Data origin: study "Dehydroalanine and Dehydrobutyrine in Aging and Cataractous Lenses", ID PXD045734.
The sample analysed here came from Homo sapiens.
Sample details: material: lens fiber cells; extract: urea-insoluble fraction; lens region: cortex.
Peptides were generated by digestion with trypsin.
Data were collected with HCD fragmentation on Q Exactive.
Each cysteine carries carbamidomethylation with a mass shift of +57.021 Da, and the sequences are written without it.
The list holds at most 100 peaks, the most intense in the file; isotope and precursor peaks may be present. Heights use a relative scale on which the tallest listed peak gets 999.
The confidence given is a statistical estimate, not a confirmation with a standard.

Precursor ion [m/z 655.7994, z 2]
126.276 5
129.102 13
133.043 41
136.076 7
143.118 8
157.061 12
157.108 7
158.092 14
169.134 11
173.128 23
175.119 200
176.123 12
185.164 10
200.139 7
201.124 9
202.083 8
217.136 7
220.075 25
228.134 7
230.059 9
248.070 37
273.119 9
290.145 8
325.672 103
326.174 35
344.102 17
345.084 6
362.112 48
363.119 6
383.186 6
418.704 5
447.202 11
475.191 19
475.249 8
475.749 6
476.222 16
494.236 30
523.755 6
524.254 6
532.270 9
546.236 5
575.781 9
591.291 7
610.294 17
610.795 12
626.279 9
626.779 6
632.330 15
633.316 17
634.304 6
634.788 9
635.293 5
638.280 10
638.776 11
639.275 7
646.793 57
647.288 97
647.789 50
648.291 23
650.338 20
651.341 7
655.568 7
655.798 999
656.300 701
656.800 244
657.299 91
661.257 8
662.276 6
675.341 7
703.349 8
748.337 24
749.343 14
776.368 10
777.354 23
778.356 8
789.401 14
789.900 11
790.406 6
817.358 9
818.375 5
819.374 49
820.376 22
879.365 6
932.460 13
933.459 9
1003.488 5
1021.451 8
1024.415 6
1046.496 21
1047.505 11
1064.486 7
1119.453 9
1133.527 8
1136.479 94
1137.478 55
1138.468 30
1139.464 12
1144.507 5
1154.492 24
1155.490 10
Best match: CSNLADRGFDR, near certain, 99%
Elemental formula: C52H83N19O19S; Calculated mass: 1309.5833 Da; Intensity explained: 88%; Backbone bonds with an ion: 9 of 10; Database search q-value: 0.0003; From protein: Beta-crystallin B1 (CRYBB1, P53674); Residues: 80-90; Organism: Homo sapiens; Residues the ladder does not order: G8-F9
Annotation: 175.119 y1, 290.145 y2, 494.236 y4, 650.338 y5, 325.672 y5++, 383.186 y6++, 418.704 y7++, 475.249 y8++, 532.270 y9++, 575.781 y10++, 248.070 b2, 362.112 b3, 546.236 b5, 661.257 b6, 817.358 b7, 1021.451 b9, 1136.479 b10, 157.108 y1-H2O, 158.092 y1-NH3, 273.119 y2-NH3, 476.222 y4-H2O, 632.330 y5-H2O, 633.316 y5-NH3, 748.337 y6-NH3, 819.374 y7-NH3, 932.460 y8-NH3, 1046.496 y9-NH3, 523.755 y9-NH3++, 1133.527 y10-NH3, 230.059 b2-H2O, 344.102 b3-H2O, 345.084 b3-NH3, 1119.453 b10-NH3, 133.043 a1, 220.075 a2, 646.793 prec-H2O++, 647.288 prec-NH3++, 655.798 prec++, 200.139 internal-NL-CO, 202.083 internal-SN, 228.134 internal-NL, 176.123 y1 iso1, 326.174 y5++ iso1, 363.119 b3 iso1, 475.749 y8++ iso1, 524.254 y9-NH3++ iso1, 647.789 prec-NH3++ iso1, 648.291 prec-NH3++ iso2, 651.341 y5 iso1, 656.300 prec++ iso1, 656.800 prec++ iso2, 657.299 prec++ iso3, 749.343 y6-NH3 iso1, 820.376 y7-NH3 iso1, 933.459 y8-NH3 iso1, 1047.505 y9-NH3 iso1, 1137.478 b10 iso1